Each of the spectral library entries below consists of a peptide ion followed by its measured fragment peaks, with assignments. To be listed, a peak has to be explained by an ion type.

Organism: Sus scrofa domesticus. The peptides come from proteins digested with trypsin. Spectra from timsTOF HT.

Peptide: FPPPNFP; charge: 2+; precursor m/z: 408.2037
245.129 [1300] = b2
360.150 [255] = y3-NH3
377.181 [310] = y3
439.228 [631] = b4
456.221 [1437] = y4-H2O
457.212 [720] = y4-NH3
474.236 [393] = y4
525.279 [3110] = a5
536.253 [462] = b5-NH3
553.274 [10000] = b5
554.260 [3564] = y5-NH3
571.287 [6025] = y5
651.326 [3801] = y6-NH3
668.344 [156] = y6
672.349 [4189] = a6
683.324 [1731] = b6-NH3
700.343 [3237] = b6
Reliability: 99%